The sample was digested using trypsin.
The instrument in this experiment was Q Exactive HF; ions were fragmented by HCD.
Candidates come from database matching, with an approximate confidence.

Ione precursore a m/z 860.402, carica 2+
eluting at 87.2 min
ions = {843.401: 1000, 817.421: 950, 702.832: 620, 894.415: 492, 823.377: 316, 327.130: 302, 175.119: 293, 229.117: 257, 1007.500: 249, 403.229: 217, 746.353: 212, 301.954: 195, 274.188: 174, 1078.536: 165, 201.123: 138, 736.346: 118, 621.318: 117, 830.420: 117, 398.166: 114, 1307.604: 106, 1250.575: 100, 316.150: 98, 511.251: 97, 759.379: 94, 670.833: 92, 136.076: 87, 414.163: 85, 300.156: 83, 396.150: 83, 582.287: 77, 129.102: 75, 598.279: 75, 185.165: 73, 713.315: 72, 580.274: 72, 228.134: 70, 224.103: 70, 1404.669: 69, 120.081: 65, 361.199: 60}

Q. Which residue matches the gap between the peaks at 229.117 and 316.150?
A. gap=87.033; residue=serine (S); residue mass=87.032

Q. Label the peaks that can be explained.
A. [(175.119, "y1 +R"), (361.199, "y2 +W"), (621.318, "y4 +LM(ox)"), (736.346, "y5 +D"), (823.377, "y6 +S"), (894.415, "y7 +A"), (1007.500, "y8 +L"), (1078.536, "y9 +A"), (1250.575, "y11 +GD"), (1307.604, "y12 +G"), (1404.669, "y13 +P"), (702.832, "y13(2+)"), (746.353, "y14(2+) +S"), (229.117, "b2 +ID"), (316.150, "b3 +S"), (713.315, "b8"), (759.379, "y6-CH4SO"), (830.420, "y7-CH4SO"), (670.833, "y13-CH4SO(2+)"), (201.123, "a2"), (300.156, "internal DAL"), (327.130, "internal PGGD"), (398.166, "internal PGGDA"), (511.251, "internal PGGDAL")]

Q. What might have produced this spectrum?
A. IDSPGGDALASDLM(ox)WR 99%

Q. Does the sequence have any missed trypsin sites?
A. It has none.